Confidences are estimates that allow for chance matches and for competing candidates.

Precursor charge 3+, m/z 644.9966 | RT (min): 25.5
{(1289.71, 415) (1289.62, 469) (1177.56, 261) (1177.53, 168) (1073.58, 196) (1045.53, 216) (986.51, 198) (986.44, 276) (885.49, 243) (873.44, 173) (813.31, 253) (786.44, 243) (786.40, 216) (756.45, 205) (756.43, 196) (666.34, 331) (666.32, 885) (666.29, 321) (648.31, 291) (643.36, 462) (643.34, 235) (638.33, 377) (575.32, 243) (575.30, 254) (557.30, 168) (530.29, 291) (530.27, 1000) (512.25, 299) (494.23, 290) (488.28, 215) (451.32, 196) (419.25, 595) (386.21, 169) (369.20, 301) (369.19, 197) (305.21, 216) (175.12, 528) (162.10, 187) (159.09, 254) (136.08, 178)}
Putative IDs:
* [+304.2054]-NSC[+57.0215]PPTSELLGSPNR	99%
Mods: an iTRAQ 8-plex tag on the N-terminus and carbamidomethylation on C3
Calculated monoisotopic mass: 1931.9678 Da
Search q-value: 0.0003
From protein: Glutathione peroxidase (GPX3, A0ABI7YDU6)
Residues: 153-167
Protein's organism: Felis catus
Measured neutral mass: 1931.968 Da
Assigned peaks:
{(1289.71, 415) [n/a] (1289.62, 469) [n/a] (1177.56, 261) [b8] (1177.53, 168) [n/a] (1073.58, 196) [n/a] (1045.53, 216) [n/a] (986.51, 198) [n/a] (986.44, 276) [n/a] (885.49, 243) [y8] (873.44, 173) [n/a] (813.31, 253) [n/a] (786.44, 243) [n/a] (786.40, 216) [n/a] (756.45, 205) [y7] (756.43, 196) [n/a] (666.34, 331) [n/a] (666.32, 885) [b3] (666.29, 321) [n/a] (648.31, 291) [b3-18] (643.36, 462) [y6] (643.34, 235) [n/a] (638.33, 377) [a3] (575.32, 243) [n/a] (575.30, 254) [n/a] (557.30, 168) [n/a] (530.29, 291) [n/a] (530.27, 1000) [y5] (512.25, 299) [y5-18] (494.23, 290) [n/a] (488.28, 215) [b2-18] (451.32, 196) [n/a] (419.25, 595) [b1] (386.21, 169) [y3] (369.20, 301) [n/a] (369.19, 197) [y3-17] (305.21, 216) [intact tag] (175.12, 528) [y1] (162.10, 187) [n/a] (159.09, 254) [n/a] (136.08, 178) [n/a]}

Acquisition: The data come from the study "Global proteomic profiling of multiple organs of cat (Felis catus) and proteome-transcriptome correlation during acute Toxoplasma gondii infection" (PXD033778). Sample species: Felis catus. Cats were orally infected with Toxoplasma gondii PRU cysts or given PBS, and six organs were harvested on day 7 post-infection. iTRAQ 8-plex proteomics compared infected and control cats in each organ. Recorded for this sample: time: 7 days post-infection. Peptides were produced with trypsin as the protease. MS used: TripleTOF 5600.